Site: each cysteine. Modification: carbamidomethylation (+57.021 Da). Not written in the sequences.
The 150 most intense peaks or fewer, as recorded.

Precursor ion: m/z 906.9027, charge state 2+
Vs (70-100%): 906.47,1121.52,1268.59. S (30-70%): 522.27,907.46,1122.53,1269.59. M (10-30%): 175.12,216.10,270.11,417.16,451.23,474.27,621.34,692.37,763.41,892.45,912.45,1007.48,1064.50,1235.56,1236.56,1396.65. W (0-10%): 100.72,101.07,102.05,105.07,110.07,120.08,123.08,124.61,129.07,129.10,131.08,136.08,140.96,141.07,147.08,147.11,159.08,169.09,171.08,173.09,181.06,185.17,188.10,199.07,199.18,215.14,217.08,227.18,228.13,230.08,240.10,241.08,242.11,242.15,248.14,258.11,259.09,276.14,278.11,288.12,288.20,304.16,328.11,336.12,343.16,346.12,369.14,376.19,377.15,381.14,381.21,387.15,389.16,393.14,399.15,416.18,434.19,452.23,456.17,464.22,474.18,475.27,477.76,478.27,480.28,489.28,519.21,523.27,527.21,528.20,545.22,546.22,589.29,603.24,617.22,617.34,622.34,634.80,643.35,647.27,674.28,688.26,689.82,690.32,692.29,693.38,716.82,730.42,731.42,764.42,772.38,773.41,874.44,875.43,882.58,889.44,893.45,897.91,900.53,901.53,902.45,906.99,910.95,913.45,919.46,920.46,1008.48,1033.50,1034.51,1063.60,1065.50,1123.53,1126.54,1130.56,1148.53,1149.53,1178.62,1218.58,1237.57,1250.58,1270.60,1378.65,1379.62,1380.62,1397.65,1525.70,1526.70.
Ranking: {"ASEEQFGGDEAAVAFER": "99%"}
Molecular formula: C77H113N21O30; Theoretical neutral mass: 1811.7962 Da; Organism: Kitasatospora purpeofusca
Identified fragments: immonium Q = 101.07, immonium E = 102.05, immonium F = 120.08, a2 = 131.08, b2-H2O = 141.07, b2 = 159.08, y1 = 175.12, int. SE-H2O = 199.07, int. SE = 217.08, int. GGD = 230.08, int. EQ-H2O = 240.10, int. EE-H2O = 241.08, int. AAV = 242.15, int. QF-CO = 248.14, int. EQ = 258.11, int. EE = 259.09, b3-H2O = 270.11, int. QF = 276.14, b3 = 288.12, y2 = 304.16, int. SEE-H2O = 328.11, int. SEE = 346.12, int. EEQ-H2O = 369.14, int. FGGD = 377.15, int. EEQ = 387.15, a4 = 389.16, b4-H2O = 399.15, b4 = 417.16, y3 = 451.23, y3 13C = 452.23, int. SEEQ = 474.18, y4 = 522.27, y4 13C = 523.27, b5-H2O = 527.21, b5 = 545.22, b5 13C = 546.22, y5 = 621.34, y5 13C = 622.34, y12++ = 634.80, b6-H2O = 674.28, y13-H2O++ = 689.82, y13-H2O++ 13C = 690.32, b6 = 692.29, y6 = 692.37, y6 13C = 693.38, y7 = 763.41, y7 13C = 764.42, y8-H2O = 874.44, y8-NH3 = 875.43, y8 = 892.45, y8 13C = 893.45, precursor-H2O++ = 897.91, y9 = 1007.48, y9 13C = 1008.48, y10 = 1064.50, y10 13C = 1065.50, y11 = 1121.52, y11 13C = 1122.53, y11 13C2 = 1123.53, y12-H2O = 1250.58, y12 = 1268.59, y12 13C = 1269.59, y12 13C2 = 1270.60, y13-H2O = 1378.65, y13-NH3 = 1379.62, y13-NH3 13C = 1380.62, y13 = 1396.65, y13 13C = 1397.65, y14 = 1525.70, y14 13C = 1526.70

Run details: The proteins had been digested by trypsin. Fragmentation by HCD; spectra measured on Orbitrap Exploris 480.